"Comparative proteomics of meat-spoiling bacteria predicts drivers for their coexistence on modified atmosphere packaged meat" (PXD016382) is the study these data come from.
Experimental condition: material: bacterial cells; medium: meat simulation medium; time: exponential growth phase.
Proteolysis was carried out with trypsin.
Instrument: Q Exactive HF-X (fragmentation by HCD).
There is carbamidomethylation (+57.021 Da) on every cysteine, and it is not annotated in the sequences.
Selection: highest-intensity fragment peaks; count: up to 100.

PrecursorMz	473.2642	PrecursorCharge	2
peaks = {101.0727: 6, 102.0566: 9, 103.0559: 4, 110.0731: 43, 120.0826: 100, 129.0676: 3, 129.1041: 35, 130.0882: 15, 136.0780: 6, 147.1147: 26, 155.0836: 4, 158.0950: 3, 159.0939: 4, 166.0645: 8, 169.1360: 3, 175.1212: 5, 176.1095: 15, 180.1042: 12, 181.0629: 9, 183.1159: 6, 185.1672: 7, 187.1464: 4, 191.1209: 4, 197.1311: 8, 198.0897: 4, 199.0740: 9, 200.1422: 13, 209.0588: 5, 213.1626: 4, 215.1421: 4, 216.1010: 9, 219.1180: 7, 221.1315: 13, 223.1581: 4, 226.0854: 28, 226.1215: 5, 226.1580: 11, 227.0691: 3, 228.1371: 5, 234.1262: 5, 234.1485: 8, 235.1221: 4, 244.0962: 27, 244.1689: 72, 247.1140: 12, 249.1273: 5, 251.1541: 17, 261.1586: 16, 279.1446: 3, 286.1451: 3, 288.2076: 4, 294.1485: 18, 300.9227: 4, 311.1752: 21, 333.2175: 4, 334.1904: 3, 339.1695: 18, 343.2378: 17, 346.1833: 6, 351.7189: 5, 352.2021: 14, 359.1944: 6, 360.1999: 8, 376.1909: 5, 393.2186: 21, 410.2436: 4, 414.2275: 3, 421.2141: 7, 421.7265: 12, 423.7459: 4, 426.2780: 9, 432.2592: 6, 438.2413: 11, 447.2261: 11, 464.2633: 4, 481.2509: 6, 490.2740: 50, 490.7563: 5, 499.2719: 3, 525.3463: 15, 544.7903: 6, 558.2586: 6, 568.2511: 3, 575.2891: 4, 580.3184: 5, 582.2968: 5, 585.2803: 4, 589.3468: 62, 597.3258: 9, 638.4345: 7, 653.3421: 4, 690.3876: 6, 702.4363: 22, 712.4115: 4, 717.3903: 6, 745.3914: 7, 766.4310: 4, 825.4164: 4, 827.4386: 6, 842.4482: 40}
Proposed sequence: ENIVM(ox)VPK
Conf.: very high
Also possible: nothing close
Modifications: oxidation on M5
Theoretical neutral mass: 944.5001 Da
Matched intensity: 41%
From protein: Quaternary amine transport ATP-binding protein (RAK27_17090, A0AAW9JUZ1)
Protein positions: 95-102
Species: Carnobacterium maltaromaticum
Residues whose order the peaks leave open: E1-N2
Identified fragments: 102.0566 a1, 129.1041 y1-H2O, 130.0882 y1-NH3, 147.1147 y1, 216.1010 a2, 226.0854 b2-H2O, 226.1580 y2-H2O, 227.0691 b2-NH3, 244.0962 b2, 244.1689 y2, 339.1695 b3-H2O, 343.2378 y3, 346.1833 int VM(ox)V, 351.7189 y6++, 360.1999 int IVM(ox), 426.2780 y4-CH4SO, 438.2413 b4-H2O, 464.2633 parent-H2O++, 490.2740 y4, 525.3463 y5-CH4SO, 585.2803 b5-H2O, 589.3468 y5, 638.4345 y6-CH4SO, 702.4363 y6